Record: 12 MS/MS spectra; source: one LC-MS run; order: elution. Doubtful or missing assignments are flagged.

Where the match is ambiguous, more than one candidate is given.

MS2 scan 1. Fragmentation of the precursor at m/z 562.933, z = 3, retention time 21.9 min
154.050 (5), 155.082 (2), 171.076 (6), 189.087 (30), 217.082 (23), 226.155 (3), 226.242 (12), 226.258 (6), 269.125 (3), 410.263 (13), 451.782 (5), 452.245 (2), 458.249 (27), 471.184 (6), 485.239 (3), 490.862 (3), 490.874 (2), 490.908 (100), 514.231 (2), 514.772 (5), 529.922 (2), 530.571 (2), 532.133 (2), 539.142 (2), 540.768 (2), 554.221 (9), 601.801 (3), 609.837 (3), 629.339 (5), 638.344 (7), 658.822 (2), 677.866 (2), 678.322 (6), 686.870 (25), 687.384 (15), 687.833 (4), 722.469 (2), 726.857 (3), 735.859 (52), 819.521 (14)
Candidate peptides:
1) SEPGNSDT(+79.97)PPKRPKP | 0.95
Fragment ions: y_6+ at 722.469, y_7+ at 819.521, y_7++ at 410.263, y_10++ at 601.801, y_11++ at 658.822, y_13++ at 735.859, y_13+++ at 490.908, b_2+ at 217.082, y_2-H2O+ at 226.155, y_8-H3PO4++ at 451.782, y_11-H3PO4++ at 609.837, y_12-H3PO4++ at 638.344, y_12-H2O++ at 678.322, y_13-H3PO4++ at 686.870, y_13-H2O++ at 726.857, b_6-H2O+ at 554.221, a_2+ at 189.087, internal-PG at 155.082, internal-PGN at 269.125, internal-PGNSD at 471.184

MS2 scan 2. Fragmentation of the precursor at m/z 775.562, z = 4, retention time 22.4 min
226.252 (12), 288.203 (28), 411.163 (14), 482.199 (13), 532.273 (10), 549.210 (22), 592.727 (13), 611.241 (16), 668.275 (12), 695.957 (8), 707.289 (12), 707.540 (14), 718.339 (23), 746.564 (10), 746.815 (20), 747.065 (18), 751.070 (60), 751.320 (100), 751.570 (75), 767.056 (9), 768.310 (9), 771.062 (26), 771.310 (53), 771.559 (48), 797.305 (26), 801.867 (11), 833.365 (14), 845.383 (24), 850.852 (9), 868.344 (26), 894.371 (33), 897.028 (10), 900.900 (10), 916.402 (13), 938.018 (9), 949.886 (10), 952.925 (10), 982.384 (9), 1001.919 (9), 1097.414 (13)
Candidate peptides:
1) SGEHAEGEANDSQSGEKKEDT(+79.97)DGEDEIR | 0.99
Fragment ions: y_2+ at 288.203, y_4+ at 532.273, y_6+ at 718.339, y_7+ at 833.365, y_14++ at 850.852, y_15++ at 894.371, y_17++ at 1001.919, y_20+++ at 768.310, y_24+++ at 897.028, y_25++++ at 707.289, b_4+ at 411.163, b_5+ at 482.199, b_6+ at 611.241, b_8+ at 797.305, b_9+ at 868.344, b_10+ at 982.384, b_11+ at 1097.414, b_11++ at 549.210, b_12++ at 592.727, b_20+++ at 695.957, b_26+++ at 938.018, y_8-H3PO4+ at 916.402, y_14-H3PO4++ at 801.867, y_15-H3PO4++ at 845.383, y_16-NH3++ at 949.886, y_17-H3PO4++ at 952.925, parent-H3PO4++++ at 751.070, parent-H2O++++ at 771.062, parent-NH3++++ at 771.310, y_25++++ iso1 at 707.540, parent-H3PO4++++ iso1 at 751.320, parent-H3PO4++++ iso2 at 751.570, parent-NH3++++ iso1 at 771.559

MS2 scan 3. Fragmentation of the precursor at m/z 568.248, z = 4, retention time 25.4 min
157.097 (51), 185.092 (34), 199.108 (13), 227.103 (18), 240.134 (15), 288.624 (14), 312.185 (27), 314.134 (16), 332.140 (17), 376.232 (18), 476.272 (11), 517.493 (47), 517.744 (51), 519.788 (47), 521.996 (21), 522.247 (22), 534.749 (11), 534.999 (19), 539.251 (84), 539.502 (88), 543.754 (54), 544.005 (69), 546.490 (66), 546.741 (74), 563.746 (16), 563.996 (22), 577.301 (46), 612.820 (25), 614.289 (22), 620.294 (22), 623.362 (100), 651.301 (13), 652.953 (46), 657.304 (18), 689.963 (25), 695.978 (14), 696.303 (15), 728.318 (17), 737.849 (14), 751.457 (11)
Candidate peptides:
1) SPEPHDS(+79.97)SEADSAEKPTHIR | 0.60
2) SPEPHDSS(+79.97)EADSAEKPTHIR | 0.35
Fragment ions under the best match: y_5+ at 623.362, y_5++ at 312.185, y_6+ at 751.457, y_6++ at 376.232, y_8++ at 476.272, y_9++ at 519.788, y_10++ at 577.301, y_11++ at 612.820, y_17+++ at 652.953, y_19+++ at 728.318, y_19++++ at 546.490, b_2+ at 185.092, b_3+ at 314.134, b_6++ at 332.140, a_2+ at 157.097, parent-H3PO4++++ at 543.754, parent-H2O++++ at 563.746, parent-NH3++++ at 563.996, internal-PT at 199.108, internal-PE at 227.103, parent-H3PO4++++ iso1 at 544.005, y_19++++ iso1 at 546.741

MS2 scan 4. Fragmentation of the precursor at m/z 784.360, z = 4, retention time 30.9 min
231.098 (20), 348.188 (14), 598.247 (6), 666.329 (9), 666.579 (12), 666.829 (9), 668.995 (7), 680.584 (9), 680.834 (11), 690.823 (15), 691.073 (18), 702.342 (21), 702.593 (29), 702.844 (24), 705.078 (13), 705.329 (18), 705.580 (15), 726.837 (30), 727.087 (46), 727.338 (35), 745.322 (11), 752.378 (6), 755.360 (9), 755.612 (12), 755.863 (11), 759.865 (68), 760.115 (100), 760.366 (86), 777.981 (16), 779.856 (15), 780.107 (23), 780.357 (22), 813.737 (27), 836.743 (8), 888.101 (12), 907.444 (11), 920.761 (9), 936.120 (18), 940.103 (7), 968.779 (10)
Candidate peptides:
1) TESGPGS(+79.97)PSHLSNRPSSGGSVTRPSTADSNK | 0.25
2) TES(+79.97)GPGSPSHLSNRPSSGGSVTRPSTADSNK | 0.05
Fragment ions under the best match: y_3+ at 348.188, y_20+++ at 668.995, y_22+++ at 752.378, y_24+++ at 813.737, y_27+++ at 920.761, y_28++++ at 705.078, y_29+++ at 968.779, y_29++++ at 726.837, b_2+ at 231.098, b_7-H3PO4+ at 598.247, parent-H3PO4++++ at 759.865, parent-H2O++++ at 779.856, parent-NH3++++ at 780.107, y_28++++ iso1 at 705.329, y_28++++ iso2 at 705.580, y_29++++ iso1 at 727.087, y_29++++ iso2 at 727.338, parent-H3PO4++++ iso1 at 760.115, parent-H3PO4++++ iso2 at 760.366, parent-NH3++++ iso1 at 780.357

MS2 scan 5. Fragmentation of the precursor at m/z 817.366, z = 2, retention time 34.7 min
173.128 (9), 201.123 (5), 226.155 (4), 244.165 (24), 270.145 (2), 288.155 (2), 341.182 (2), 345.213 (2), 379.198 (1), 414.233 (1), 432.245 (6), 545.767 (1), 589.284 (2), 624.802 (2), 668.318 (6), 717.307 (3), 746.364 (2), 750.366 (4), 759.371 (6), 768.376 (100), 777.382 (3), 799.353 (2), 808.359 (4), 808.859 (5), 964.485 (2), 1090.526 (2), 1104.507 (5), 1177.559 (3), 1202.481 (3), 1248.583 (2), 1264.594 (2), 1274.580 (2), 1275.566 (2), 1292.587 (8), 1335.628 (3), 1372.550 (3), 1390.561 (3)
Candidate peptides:
1) SLSASGS(+79.97)FRNDSTPK | 0.95
Fragment ions: y_2+ at 244.165, y_3+ at 345.213, y_4+ at 432.245, y_8+ at 964.485, y_13++ at 717.307, b_2+ at 201.123, b_3+ at 288.155, b_11+ at 1202.481, b_13+ at 1390.561, y_2-H2O+ at 226.155, y_4-H2O+ at 414.233, y_10-H3PO4+ at 1090.526, y_10-H3PO4++ at 545.767, y_11-H3PO4+ at 1177.559, y_11-H3PO4++ at 589.284, y_12-H3PO4++ at 624.802, y_13-H3PO4+ at 1335.628, y_13-H3PO4++ at 668.318, b_3-H2O+ at 270.145, b_4-H2O+ at 341.182, b_11-H3PO4+ at 1104.507, b_13-H3PO4+ at 1292.587, b_13-H2O+ at 1372.550, a_2+ at 173.128, parent-H3PO4++ at 768.376, parent-H2O++ at 808.359, parent-NH3++ at 808.859

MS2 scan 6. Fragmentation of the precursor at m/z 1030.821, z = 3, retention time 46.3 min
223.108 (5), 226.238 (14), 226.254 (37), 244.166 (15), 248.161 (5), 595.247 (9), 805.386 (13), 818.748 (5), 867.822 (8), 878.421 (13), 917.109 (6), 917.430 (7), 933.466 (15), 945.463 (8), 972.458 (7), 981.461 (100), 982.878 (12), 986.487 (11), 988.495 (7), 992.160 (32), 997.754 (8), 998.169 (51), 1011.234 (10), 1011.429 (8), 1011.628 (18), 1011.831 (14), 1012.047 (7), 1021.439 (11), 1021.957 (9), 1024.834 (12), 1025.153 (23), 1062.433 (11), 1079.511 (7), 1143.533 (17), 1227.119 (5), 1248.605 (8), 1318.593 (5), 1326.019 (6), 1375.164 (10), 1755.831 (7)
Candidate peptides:
1) SYNGTDHSTPTRPIIDQHHQPLPSS(+79.97)PK | 0.50
2) SYNGTDHSTPTRPIIDQHHQPLPS(+79.97)SPK | 0.05
Fragment ions under the best match: y_2+ at 244.166, y_5+ at 595.247, y_7+ at 805.386, y_21++ at 1227.119, b_16+ at 1755.831, b_16++ at 878.421, b_19++ at 1079.511, b_20++ at 1143.533, b_22++ at 1248.605, y_11-NH3+ at 1318.593, b_25-H3PO4++ at 1375.164, a_2+ at 223.108, parent-H3PO4+++ at 998.169, parent-NH3+++ at 1025.153

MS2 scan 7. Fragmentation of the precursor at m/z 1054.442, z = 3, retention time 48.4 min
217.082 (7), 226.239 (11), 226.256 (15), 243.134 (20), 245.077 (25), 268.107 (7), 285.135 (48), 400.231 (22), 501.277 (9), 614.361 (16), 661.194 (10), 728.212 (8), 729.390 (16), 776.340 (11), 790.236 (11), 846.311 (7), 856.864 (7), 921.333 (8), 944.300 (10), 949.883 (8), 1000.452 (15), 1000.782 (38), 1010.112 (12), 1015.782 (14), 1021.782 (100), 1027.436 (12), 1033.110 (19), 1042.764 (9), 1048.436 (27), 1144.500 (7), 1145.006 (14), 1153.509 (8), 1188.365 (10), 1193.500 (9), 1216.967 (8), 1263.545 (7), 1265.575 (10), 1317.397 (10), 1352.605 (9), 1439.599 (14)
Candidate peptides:
1) FHSM(+15.99)EKPQFDHQNS(+79.97)SGSNYDDLTPQR | 0.80
2) FHSM(+15.99)EKPQFDHQNSS(+79.97)GSNYDDLTPQR | 0.05
Fragment ions under the best match: y_3+ at 400.231, y_4+ at 501.277, y_5+ at 614.361, y_6+ at 729.390, y_11+ at 1265.575, y_12+ at 1352.605, y_16++ at 949.883, y_20++ at 1193.500, b_2+ at 285.135, b_6+ at 776.340, b_10+ at 1263.545, b_20++ at 1216.967, y_20-H3PO4++ at 1144.500, parent-H3PO4+++ at 1021.782, parent-CH4SO+++ at 1033.110, parent-H2O+++ at 1048.436, y_20-H3PO4++ iso1 at 1145.006

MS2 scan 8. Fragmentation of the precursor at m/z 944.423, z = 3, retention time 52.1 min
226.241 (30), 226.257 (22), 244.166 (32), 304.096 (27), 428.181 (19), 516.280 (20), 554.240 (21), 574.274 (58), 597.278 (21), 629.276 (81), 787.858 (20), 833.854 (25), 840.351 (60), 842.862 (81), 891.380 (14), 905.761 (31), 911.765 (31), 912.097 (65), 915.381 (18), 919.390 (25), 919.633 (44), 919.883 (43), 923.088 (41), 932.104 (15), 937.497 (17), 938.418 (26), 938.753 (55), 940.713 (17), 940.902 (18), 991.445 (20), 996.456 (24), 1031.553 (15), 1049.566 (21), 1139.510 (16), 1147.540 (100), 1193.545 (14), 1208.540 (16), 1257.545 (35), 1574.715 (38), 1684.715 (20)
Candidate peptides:
1) (+42.01)-M(+15.99)NLHGVSGHHEPNSEPPIPTGSSS(+79.97)PK | 0.55
2) (+42.01)-M(+15.99)NLHGVSGHHEPNSEPPIPTGSS(+79.97)SPK | 0.15
3) (+42.01)-M(+15.99)NLHGVSGHHEPNSEPPIPTGS(+79.97)SSPK | 0.15
Fragment ions under the best match: y_2+ at 244.166, y_8+ at 840.351, y_11+ at 1147.540, y_11++ at 574.274, y_15+ at 1574.715, y_15++ at 787.858, y_22++ at 1139.510, b_2+ at 304.096, b_4+ at 554.240, b_9+ at 991.445, b_11+ at 1257.545, b_11++ at 629.276, b_15+ at 1684.715, b_15++ at 842.862, b_16++ at 891.380, b_18++ at 996.456, y_11-H3PO4+ at 1049.566, b_11-CH4SO+ at 1193.545, b_15-H2O++ at 833.854, parent-H3PO4+++ at 911.765, parent-CH4SO+++ at 923.088, parent-H2O+++ at 938.418, parent-NH3+++ at 938.753, internal-EPNS at 428.181, parent-H3PO4+++ iso1 at 912.097

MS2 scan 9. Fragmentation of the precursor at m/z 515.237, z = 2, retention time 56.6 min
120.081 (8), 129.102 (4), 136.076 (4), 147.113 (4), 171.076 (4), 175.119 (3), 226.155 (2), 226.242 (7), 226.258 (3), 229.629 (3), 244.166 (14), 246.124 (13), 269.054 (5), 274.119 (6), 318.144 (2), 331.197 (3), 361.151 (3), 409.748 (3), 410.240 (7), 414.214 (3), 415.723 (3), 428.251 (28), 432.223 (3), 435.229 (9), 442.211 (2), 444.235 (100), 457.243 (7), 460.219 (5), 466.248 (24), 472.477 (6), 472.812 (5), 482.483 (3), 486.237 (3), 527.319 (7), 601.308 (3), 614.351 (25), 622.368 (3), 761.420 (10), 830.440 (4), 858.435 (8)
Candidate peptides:
1) TS(+79.97)FSVPSPK | 0.95
Fragment ions: y_1+ at 147.113, y_2+ at 244.166, y_3+ at 331.197, y_4+ at 428.251, y_5+ at 527.319, y_6+ at 614.351, y_7+ at 761.420, b_2+ at 269.054, y_1-H2O+ at 129.102, y_2-H2O+ at 226.155, y_4-H2O+ at 410.240, y_8-H3PO4+ at 830.440, y_8-H3PO4++ at 415.723, b_2-H3PO4+ at 171.076, b_3-H3PO4+ at 318.144, parent-H3PO4++ at 466.248, F immonium at 120.081

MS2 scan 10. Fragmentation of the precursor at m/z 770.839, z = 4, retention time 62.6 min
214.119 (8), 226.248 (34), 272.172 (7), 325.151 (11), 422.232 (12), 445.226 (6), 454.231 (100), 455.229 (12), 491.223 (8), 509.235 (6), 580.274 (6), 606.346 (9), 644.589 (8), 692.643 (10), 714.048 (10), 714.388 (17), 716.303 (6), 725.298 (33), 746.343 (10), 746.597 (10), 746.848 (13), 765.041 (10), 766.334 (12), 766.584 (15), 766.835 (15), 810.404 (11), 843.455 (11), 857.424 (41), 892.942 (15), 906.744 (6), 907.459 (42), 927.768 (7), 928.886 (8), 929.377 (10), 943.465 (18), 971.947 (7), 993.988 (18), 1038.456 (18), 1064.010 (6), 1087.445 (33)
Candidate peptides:
1) S(+79.97)NDSYGHLAISETHSHDLEPGM(+15.99)TTASVK | 0.30
2) SNDS(+79.97)YGHLAISETHSHDLEPGM(+15.99)TTASVK | 0.25
Fragment ions under the best match: y_6+ at 606.346, y_8+ at 810.404, y_9+ at 907.459, y_9++ at 454.231, y_18++ at 971.947, y_20++ at 1064.010, b_17+++ at 644.589, b_19++ at 1087.445, b_19+++ at 725.298, y_9-CH4SO+ at 843.455, y_9-CH4SO++ at 422.232, y_9-H2O++ at 445.226, b_19-H3PO4++ at 1038.456, parent-H3PO4++++ at 746.343, parent-H2O++++ at 766.334, parent-NH3++++ at 766.584, parent-H3PO4++++ iso1 at 746.597, parent-H3PO4++++ iso2 at 746.848, parent-NH3++++ iso1 at 766.835

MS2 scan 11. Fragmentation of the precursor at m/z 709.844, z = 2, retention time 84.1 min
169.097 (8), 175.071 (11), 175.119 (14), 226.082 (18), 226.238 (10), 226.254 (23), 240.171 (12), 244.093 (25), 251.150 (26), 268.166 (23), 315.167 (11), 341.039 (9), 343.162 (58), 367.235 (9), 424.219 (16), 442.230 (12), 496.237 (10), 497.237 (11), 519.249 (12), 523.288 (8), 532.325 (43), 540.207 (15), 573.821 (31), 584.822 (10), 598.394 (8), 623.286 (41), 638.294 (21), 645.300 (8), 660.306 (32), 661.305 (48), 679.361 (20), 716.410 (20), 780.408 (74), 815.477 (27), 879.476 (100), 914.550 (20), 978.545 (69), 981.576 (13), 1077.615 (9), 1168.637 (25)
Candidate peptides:
1) SSS(+79.97)VVVTM(+15.99)PLFR | 0.98
Fragment ions: y_1+ at 175.119, y_4+ at 532.325, y_5+ at 679.361, y_6+ at 780.408, y_7+ at 879.476, y_8+ at 978.545, y_9+ at 1077.615, b_2+ at 175.071, b_5+ at 540.207, y_6-CH4SO+ at 716.410, y_7-CH4SO+ at 815.477, y_8-CH4SO+ at 914.550, y_10-H3PO4++ at 573.821, b_3-H3PO4+ at 244.093, b_4-H3PO4+ at 343.162, b_5-H3PO4+ at 442.230

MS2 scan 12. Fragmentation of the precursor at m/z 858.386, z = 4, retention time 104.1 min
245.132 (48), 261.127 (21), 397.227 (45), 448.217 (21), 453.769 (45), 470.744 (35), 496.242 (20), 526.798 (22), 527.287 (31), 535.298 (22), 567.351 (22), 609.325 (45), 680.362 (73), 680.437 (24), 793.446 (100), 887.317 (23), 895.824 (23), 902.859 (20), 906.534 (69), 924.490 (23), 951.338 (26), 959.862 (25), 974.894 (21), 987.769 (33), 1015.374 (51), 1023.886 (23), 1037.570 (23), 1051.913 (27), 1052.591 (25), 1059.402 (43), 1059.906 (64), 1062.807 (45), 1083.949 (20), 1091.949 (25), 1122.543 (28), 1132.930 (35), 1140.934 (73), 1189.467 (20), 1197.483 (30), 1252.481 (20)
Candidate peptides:
1) LMPEPTAIALLYAQQQQM(+15.99)TTHDNM(+15.99)GS(+79.97)GSER | 0.60
2) LMPEPTAIALLYAQQQQM(+15.99)TT(+79.97)HDNM(+15.99)GSGSER | 0.15
3) LMPEPTAIALLYAQQQQM(+15.99)T(+79.97)THDNM(+15.99)GSGSER | 0.15
Fragment ions under the best match: y_4+ at 448.217, y_15++ at 895.824, y_16++ at 959.862, y_17++ at 1023.886, y_18++ at 1059.402, y_19++ at 1140.934, y_20++ at 1197.483, y_28+++ at 1062.807, b_2+ at 245.132, b_9+ at 924.490, b_10+ at 1037.570, y_15-NH3++ at 887.317, y_16-NH3++ at 951.338, y_17-H3PO4++ at 974.894, y_17-NH3++ at 1015.374, y_19-H3PO4++ at 1091.949, internal-PEPTA at 496.242, internal-PTAIAL at 567.351, internal-PEPTAI at 609.325, y_18++ iso1 at 1059.906

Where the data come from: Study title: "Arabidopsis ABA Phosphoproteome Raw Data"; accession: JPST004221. organism=Arabidopsis thaliana. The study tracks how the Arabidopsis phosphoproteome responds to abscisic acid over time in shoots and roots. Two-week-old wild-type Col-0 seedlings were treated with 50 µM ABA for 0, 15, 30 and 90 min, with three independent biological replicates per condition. Sample details: strain: Col-0; genotype: wild type; material: shoot; treatment: abscisic acid (ABA); dose: 50 µM; time: 90 min; extract: phosphopeptide enrichment (HAMMOC). Digestion of the proteins employed trypsin. The peptide ions were fragmented by HCD; the mass spectrometer was Q Exactive.